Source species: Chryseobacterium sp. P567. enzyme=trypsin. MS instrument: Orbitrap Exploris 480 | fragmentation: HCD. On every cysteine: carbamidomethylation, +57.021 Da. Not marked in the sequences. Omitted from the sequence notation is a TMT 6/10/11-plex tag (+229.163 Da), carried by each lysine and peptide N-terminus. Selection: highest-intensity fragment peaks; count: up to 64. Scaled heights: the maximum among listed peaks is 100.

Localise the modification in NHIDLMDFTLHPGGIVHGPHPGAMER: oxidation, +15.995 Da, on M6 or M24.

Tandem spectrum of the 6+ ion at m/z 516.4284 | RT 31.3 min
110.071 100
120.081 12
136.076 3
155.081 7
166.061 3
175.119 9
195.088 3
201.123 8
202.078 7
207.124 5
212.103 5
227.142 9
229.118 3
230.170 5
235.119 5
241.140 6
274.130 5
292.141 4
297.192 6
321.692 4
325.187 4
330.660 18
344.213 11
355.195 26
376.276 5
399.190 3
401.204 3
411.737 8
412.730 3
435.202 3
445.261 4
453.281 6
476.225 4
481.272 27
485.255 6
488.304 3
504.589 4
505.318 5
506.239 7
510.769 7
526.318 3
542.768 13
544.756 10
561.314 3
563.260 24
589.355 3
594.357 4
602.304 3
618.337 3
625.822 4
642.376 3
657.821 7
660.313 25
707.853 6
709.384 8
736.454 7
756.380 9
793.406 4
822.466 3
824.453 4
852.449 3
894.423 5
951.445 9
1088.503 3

M6 accounts for y6++ at 330.660, y5 at 563.260 and y6 at 660.313, which M24 cannot do. The modification is on M6: NHIDLM(ox)DFTLHPGGIVHGPHPGAMER.

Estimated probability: 99%
Identified fragments: 110.071 -> immonium H, 481.272 -> b2, 355.195 -> b4++, 660.313 -> y6, 563.260 -> y5, 330.660 -> y6++, 542.768 -> b7++, 120.081 -> immonium F, 344.213 -> b1, 544.756 -> y10++, 756.380 -> y15++, 951.445 -> y9, 175.119 -> y1, 201.123 -> ID-CO internal, 411.737 -> b5++, 709.384 -> b4, 506.239 -> y4, 657.821 -> b9-H2O++, 155.081 -> PG internal, 707.853 -> y14++, 485.255 -> b6++, 453.281 -> a2, 241.140 -> b2++, 894.423 -> y8, 235.119 -> HP internal, 207.124 -> HP-CO internal, 230.170 -> tag ion, 212.103 -> PGG internal, 476.225 -> y9++, 594.357 -> b3, 325.187 -> PGGI internal, 292.141 -> HPG internal, 504.589 -> y15+++, 561.314 -> PGGIVH internal, 435.202 -> y3, 1088.503 -> y10, 195.088 -> HG internal, 229.118 -> ID internal, 822.466 -> b5, 399.190 -> y7++